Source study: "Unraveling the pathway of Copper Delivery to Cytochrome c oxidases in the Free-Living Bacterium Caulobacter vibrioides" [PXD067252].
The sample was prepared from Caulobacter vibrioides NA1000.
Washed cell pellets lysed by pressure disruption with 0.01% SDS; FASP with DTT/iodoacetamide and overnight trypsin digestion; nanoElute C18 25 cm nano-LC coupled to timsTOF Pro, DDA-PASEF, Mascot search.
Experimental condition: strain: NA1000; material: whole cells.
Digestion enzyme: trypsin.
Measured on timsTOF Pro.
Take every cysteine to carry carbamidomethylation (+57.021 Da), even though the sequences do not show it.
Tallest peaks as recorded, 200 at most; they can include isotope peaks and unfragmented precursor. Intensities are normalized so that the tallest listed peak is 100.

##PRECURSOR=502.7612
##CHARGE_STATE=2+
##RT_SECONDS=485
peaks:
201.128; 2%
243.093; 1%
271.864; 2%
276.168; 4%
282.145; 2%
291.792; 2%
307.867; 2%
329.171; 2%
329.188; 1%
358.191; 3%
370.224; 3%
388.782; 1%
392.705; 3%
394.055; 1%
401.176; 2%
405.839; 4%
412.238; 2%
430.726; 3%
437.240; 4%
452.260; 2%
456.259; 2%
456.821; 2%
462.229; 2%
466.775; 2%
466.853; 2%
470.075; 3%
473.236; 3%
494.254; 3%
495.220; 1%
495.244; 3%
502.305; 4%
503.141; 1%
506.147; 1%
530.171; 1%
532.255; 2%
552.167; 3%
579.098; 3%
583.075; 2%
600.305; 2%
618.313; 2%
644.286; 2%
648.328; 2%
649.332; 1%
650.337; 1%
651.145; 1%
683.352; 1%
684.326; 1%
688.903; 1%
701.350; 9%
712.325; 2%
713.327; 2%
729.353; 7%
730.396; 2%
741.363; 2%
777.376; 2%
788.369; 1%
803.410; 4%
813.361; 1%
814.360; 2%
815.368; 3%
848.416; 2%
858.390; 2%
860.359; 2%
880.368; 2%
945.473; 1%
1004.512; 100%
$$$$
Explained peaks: 276.168 y2; 462.229 y4; 648.328 y6; 777.376 y7; 848.416 y8; 456.259 b4; 600.305 b6; 729.353 b7; 712.325 b7-NH3; 813.361 b8-NH3; 329.188 a3; 494.254 p-NH3^2+; 1004.512 p; 649.332 y6 iso1; 713.327 b7-NH3 iso1
Candidate sequences:
1) RAEVSGETR (confidence 90%)
Formula: C39H69N15O16
Mass error: +3.2 ppm
Bonds covered: 7 of 8
Protein: YicC-family protein (CCNA_01752, A0A0H3C858)
Location: 71-79
Neutral mass: 1003.508 Da